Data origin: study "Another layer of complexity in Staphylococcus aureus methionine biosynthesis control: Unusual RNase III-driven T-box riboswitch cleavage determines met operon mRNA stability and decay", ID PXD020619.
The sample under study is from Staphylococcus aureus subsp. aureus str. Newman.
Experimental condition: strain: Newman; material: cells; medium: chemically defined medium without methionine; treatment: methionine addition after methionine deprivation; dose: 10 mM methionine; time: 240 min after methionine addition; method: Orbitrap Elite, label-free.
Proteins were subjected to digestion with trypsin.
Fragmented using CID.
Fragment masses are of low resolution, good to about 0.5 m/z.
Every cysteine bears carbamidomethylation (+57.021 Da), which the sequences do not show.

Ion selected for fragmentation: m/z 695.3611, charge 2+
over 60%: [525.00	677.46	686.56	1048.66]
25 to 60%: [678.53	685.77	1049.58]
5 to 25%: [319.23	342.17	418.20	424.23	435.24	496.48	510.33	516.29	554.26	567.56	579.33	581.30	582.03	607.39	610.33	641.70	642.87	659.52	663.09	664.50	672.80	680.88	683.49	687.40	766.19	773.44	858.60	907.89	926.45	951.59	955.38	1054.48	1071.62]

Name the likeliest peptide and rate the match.
AVGNPGQANYVATK
ID confidence: 99%

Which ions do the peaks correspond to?
y(3)	319.23
b(4)	342.17
y(4)	418.20
y(10)^2+	525.00
y(5)	581.30
y(11)^2+	582.03
y(12)^2+	610.33
parent-H2O^2+	686.56
y(9)	951.59
b(10)-NH3	955.38
y(10)	1048.66
y(10) iso1	1049.58
b(11)-NH3	1054.48
b(11)	1071.62

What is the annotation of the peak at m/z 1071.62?
The peak at m/z 1071.62 belongs to b(11), i.e. the first 11 residues (AVGNPGQANYV), charge 1+.

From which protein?
3-oxoacyl-[acyl-carrier-protein] reductase FabG (fabG, P0A0H9), residues 145 to 158.

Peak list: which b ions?
b4 and b11.

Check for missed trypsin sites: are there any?
No, none.